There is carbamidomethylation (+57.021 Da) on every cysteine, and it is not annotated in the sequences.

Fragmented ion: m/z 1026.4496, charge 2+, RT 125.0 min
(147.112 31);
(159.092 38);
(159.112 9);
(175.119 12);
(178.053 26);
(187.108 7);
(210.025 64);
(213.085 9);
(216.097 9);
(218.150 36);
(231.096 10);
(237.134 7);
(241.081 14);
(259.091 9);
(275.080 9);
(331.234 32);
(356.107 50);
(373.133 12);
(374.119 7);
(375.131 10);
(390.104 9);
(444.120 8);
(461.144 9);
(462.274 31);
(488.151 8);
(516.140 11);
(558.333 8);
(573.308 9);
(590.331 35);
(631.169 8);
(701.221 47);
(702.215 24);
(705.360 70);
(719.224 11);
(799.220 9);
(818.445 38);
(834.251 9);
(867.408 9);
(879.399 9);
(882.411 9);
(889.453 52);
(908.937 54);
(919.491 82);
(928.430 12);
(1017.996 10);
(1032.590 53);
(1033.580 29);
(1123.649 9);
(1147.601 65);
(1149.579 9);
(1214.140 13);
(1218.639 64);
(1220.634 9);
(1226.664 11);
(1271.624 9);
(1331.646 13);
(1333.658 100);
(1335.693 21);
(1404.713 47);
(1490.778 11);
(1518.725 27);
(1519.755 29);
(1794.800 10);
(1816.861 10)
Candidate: EEDCNADADLTIDQMLAK 99%
PTMs: only the fixed ones
Mass error: +1.1 ppm
Cleavages seen: 14 of 17
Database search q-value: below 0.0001
Precursor neutral mass: 2050.885 Da
Assignments:
ion	m/z
y12	1333.658
y8	919.491
y6	705.360
y10	1147.601
y11	1218.639
b3-18	356.107
y13	1404.713
b6-18	701.221
y7	818.445
y2	218.150
y5	590.331
y3	331.234
y1	147.112
y4	462.274
b2-18	241.081
internal ADAD	373.133
b4-18	516.140
b6	719.224
a2	231.096
internal DQM	375.131
internal DCNA	461.144
y5-17	573.308
b2	259.091
internal DCN	390.104
b7	834.251
internal CN	275.080
b5-17	631.169
b3	374.119

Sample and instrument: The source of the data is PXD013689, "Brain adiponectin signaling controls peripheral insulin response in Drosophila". Taxonomy: Drosophila melanogaster. Conditions of this sample: material: whole larvae lysate; extract: anti-Myc immunoprecipitation. For digestion, trypsin was used. Spectrometer: Q Exactive.